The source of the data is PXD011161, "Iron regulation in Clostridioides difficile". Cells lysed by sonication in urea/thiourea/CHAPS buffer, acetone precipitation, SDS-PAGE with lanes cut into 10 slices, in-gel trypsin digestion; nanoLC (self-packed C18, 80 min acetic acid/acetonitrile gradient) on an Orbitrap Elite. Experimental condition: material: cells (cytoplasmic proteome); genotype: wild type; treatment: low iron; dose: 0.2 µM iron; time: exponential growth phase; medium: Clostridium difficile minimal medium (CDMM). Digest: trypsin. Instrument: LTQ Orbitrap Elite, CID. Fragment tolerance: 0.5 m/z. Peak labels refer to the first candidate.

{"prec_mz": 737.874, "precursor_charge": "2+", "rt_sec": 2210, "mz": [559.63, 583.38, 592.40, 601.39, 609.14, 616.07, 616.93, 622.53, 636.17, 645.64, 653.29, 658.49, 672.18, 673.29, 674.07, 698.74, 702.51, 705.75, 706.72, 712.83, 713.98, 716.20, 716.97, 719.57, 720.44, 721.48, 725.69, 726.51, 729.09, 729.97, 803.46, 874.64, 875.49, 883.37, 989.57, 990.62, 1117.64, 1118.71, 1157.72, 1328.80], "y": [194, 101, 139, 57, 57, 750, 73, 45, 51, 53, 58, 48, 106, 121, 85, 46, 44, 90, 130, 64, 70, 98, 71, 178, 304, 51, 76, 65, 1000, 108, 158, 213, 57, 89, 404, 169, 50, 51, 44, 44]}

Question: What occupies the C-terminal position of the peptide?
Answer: Lysine (K).

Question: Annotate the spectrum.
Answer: y6 = 716.20, y7 +S = 803.46, y8 +A = 874.64, y9 +D = 989.57, y10 +K = 1117.64, y10++ = 559.63, y11++ +I = 616.07, y12++ +D = 673.29, b5 = 601.39, b6 +A = 672.18, b5-H2O = 583.38, p-H2O++ = 729.09, y8 isotope = 875.49, y9 isotope = 990.62

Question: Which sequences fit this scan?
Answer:
1) EDIKDASQQIAEK (99%)

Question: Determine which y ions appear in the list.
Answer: y6, y7, y8, y9, y10, y11 and y12.

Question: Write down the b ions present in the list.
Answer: b5 and b6.

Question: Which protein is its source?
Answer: YtxH-like protein (SAMEA1710456_00254, A0AAX3GV06), residues 54 to 66 (shared; other genes: 2).